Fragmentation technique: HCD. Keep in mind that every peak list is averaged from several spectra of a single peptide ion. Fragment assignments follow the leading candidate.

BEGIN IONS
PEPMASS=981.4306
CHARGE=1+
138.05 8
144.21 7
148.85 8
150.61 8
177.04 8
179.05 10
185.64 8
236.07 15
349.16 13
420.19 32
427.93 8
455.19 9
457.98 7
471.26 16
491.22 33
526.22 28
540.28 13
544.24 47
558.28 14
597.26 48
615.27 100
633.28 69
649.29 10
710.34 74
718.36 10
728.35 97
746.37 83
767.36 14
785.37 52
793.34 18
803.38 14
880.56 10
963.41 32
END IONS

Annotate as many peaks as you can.
ion	m/z
y1	179.05
y2	236.07
y3	349.16
y4	420.19
b7-H2O	544.24
b8-H2O	615.27
b8	633.28
y7	649.29
a9	718.36
b9-H2O	728.35
b9	746.37
b10-H2O	785.37
y9	793.34
b10	803.38
parent-H2O	963.41

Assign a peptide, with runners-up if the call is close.
STSGGTAALGC[+57.0215] (prob. 99%)

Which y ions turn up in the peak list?
y1, y2, y3, y4, y7 and y9.